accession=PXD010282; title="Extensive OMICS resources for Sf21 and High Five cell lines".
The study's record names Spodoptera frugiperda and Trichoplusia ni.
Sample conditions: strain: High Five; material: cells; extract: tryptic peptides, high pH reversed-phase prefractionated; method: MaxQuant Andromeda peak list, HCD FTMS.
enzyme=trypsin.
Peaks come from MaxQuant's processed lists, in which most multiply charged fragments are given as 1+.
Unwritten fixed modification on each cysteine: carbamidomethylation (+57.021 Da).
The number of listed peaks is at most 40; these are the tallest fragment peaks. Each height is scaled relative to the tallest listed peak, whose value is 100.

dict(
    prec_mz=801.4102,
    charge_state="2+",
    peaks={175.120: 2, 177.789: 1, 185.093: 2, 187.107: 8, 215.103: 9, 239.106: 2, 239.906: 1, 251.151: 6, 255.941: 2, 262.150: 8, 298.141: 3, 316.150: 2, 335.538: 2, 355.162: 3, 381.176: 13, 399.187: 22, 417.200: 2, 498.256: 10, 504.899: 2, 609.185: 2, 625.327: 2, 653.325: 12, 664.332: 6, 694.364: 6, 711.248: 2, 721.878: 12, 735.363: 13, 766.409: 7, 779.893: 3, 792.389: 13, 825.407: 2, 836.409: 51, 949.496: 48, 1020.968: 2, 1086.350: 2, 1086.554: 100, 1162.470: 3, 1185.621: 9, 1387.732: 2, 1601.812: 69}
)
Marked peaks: y1 +R 175.120, y2 +S 262.150, y6 664.332, y7 +A 735.363, y8 +T 836.409, y9 +L 949.496, y10 +H 1086.554, y11 +V 1185.621, y13 +TT 1387.732, y13++ 694.364, b2 +DV 215.103, b3 +T 316.150, b4 +T 417.200, b6 +VH 653.325, b7 +L 766.409, b3-H2O 298.141, b4-H2O 399.187, b5-H2O 498.256, a2 187.107, a6 625.327, parent 1601.812, internal HL 251.151
Best hit: DVTTVHLTATTAESR
Est. probability: 99%
Formula: C66H112N20O26
Theoretical neutral mass: 1600.8057 Da
Explained intensity: 86%
Bonds covered: 10 of 14
Protein's organism: Trichoplusia ni
Measured neutral mass: 1600.806 Da
Residues the ladder does not order: D1-V2, T10-E13